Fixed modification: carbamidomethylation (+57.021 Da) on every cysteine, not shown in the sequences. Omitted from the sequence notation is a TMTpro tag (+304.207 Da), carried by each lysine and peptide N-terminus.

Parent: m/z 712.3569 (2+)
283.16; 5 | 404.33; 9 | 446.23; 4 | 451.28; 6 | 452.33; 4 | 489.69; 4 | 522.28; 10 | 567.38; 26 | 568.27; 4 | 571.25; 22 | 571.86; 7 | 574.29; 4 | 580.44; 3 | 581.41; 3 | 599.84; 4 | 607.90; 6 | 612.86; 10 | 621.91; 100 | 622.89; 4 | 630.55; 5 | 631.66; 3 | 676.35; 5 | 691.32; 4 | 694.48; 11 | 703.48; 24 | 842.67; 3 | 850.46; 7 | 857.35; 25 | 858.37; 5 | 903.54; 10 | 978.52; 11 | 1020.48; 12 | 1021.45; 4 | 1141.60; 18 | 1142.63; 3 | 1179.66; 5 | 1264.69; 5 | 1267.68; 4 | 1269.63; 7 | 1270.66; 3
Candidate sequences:
#1 VYPGEQYTY (confidence 99%)
Molecular formula: C61[13C]7H95N11[15N]2O20
Precursor error: +0.0 ppm
Intensity explained: 33%
Bonds covered: 5 of 8
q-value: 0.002
Source protein: Ceruloplasmin (CP, P00450)
Location: 149-157
Neutral mass: 1422.699 Da
Residues whose order the peaks leave open: P3-E5, T8-Y9
Fragment ions:
567.38 b2
857.35 y7
1141.60 b7
1020.48 y8
978.52 b6
404.33 b1
850.46 b5
858.37 y7 isotope
283.16 y2
574.29 y4
446.23 y3
568.27 b2 isotope
1021.45 y8 isotope
1142.63 b7 isotope

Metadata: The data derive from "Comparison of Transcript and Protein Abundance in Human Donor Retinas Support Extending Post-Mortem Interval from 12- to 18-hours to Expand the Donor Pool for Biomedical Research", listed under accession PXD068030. Sample species: Homo sapiens. Retina punches were lysed in SDS/TEAB by bead beating and sonication, then S-Trap trypsin digested and TMTpro 16-plex labelled. The mixture was split into 20 online high-pH fractions, then run on low-pH 140-min RP LC on an Orbitrap Eclipse with SPS-MS3. Conditions of this sample: material: retina (macular punch inferior to fovea); mixed in multiplex: post-mortem interval 12 h and 18 h, 7 donors; fraction: high pH fraction 21% acetonitrile. Protease: trypsin. Run on Orbitrap Eclipse, fragmented with CID. Fragments were measured at unit resolution, so match them within 0.5 m/z.